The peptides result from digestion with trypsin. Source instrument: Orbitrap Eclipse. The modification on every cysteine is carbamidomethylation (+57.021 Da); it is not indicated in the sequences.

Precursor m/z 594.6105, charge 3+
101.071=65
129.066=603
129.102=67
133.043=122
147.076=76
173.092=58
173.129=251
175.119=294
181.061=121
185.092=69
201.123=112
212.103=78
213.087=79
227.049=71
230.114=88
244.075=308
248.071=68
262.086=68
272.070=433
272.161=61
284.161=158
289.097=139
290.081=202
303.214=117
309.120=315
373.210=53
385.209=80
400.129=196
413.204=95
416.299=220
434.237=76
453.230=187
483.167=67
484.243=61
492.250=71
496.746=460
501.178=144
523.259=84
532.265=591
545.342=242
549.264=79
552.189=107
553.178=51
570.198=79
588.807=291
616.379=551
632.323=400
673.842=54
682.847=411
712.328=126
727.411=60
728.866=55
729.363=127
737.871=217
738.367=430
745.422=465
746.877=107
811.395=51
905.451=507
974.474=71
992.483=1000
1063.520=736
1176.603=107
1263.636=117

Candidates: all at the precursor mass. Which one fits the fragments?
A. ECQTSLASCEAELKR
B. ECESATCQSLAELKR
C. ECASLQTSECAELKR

A: ECQTSLASCEAELKR. Matched b and y fragment ions: 20 for A, 7 for B and 11 for C.

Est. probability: 99%
Matched peaks:
- 175.119: y1
- 303.214: y2
- 416.299: y3
- 545.342: y4
- 616.379: y5
- 745.422: y6
- 373.210: y6++
- 905.451: y7
- 453.230: y7++
- 992.483: y8
- 496.746: y8++
- 1063.520: y9
- 532.265: y9++
- 1176.603: y10
- 588.807: y10++
- 1263.636: y11
- 632.323: y11++
- 682.847: y12++
- 746.877: y13++
- 290.081: b2
- 727.411: y6-H2O
- 974.474: y8-H2O
- 523.259: y9-H2O++
- 673.842: y12-H2O++
- 737.871: y13-H2O++
- 738.367: y13-NH3++
- 272.070: b2-H2O
- 400.129: b3-H2O
- 501.178: b4-H2O
- 262.086: a2
- 173.129: internal SL-CO
- 201.123: internal SL
- 212.103: internal QT-H2O
- 230.114: internal QT
- 248.071: internal SC
- 272.161: internal SLA
- 289.097: internal CQ
- 101.071: imm(Q)
- 133.043: imm(C(cam))